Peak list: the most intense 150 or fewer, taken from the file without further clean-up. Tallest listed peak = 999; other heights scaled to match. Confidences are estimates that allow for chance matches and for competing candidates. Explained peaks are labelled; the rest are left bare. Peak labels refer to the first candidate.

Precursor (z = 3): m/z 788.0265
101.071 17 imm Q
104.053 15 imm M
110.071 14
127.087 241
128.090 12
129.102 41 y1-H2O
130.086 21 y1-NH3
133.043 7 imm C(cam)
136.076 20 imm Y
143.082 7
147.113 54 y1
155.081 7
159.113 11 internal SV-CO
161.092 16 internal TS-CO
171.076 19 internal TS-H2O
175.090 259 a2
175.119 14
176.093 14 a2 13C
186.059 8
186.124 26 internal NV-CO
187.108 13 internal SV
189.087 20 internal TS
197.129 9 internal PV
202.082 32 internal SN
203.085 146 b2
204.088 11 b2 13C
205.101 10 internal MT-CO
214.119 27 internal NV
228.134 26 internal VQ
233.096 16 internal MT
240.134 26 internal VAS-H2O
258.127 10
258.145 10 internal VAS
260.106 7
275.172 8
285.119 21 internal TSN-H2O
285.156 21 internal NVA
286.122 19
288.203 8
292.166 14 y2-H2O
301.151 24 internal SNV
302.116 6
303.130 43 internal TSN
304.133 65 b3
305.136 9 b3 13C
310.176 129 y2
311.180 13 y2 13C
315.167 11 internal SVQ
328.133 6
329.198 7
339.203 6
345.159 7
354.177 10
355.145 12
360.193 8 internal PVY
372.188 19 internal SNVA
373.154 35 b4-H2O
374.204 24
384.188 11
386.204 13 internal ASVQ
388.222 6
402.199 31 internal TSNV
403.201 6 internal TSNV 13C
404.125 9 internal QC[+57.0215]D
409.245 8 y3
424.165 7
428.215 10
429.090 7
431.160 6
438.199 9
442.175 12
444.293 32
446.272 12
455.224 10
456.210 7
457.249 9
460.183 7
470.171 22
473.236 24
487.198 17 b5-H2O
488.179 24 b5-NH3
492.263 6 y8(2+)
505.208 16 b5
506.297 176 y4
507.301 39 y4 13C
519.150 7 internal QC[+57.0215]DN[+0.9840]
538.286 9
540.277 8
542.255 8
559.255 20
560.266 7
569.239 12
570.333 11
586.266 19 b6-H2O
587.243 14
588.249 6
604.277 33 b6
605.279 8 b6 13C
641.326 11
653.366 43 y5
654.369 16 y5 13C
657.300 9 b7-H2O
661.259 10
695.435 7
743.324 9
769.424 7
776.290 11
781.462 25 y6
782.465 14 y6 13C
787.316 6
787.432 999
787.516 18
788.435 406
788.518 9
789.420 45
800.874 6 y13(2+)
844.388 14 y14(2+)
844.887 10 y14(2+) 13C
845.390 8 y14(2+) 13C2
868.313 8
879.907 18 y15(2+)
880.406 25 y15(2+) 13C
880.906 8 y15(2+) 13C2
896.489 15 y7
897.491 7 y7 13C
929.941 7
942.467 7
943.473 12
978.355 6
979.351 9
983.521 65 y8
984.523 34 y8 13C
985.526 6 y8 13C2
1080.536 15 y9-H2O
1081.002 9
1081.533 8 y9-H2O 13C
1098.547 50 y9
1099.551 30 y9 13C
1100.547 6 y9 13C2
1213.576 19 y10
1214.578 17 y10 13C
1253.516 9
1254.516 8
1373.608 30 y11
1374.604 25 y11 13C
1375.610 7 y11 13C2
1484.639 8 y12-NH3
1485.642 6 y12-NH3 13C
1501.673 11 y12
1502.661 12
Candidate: AMTSNVASVQC[+57.0215]DN[+0.9840]SDKFPVYK
Confidence: 0.99
Mods: carbamidomethylation on C11 and deamidation on N13
Calculated monoisotopic mass: 2361.0617 Da
Intensity explained: 49%
Species: Homo sapiens
Order not shown by the fragments: A1-M2, S4-N5

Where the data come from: The sample analysed here came from Homo sapiens. Proteolytic enzyme: trypsin. The data were collected using HCD fragmentation.